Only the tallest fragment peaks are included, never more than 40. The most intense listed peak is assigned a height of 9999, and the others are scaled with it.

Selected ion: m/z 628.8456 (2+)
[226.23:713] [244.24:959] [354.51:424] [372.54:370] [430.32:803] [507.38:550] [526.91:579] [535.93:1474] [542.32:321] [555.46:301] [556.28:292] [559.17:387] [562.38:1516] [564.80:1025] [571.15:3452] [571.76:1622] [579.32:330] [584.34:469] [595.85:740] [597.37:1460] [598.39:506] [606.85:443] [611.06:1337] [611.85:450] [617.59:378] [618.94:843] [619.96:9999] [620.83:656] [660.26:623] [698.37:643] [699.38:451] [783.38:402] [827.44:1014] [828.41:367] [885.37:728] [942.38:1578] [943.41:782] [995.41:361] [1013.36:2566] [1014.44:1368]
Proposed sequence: DAKDETPKKPK (very high, 99%)
Molecular formula: C54H93N15O19
Mass error: -0.5 ppm
Explained intensity: 71%
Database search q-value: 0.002
Protein's organism: Bemisia tabaci
Residues the ladder does not order: P7-K8, P10-K11
Peak labels: y2 at 244.24, b4 at 430.32, y9++ at 535.93, b5 at 559.17, y10-H2O++ at 562.38, y10++ at 571.15, y5-H2O at 579.32, y5 at 597.37, y5 13C at 598.39, precursor-H2O++ at 619.96, b6 at 660.26, y6 at 698.37, y7 at 827.44, y7 13C at 828.41, b8 at 885.37, y8 at 942.38, y8 13C at 943.41, b9-H2O at 995.41, b9 at 1013.36, b9 13C at 1014.44

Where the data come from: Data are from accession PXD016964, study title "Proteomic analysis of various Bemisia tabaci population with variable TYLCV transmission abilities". Biological source: Bemisia tabaci. Experimental condition: material: whole adult insects; medium: cotton seedlings. Enzyme used for proteolysis: trypsin. Recorded on LTQ Orbitrap Velos. Low-resolution MS/MS; allow 0.5 m/z on fragment masses.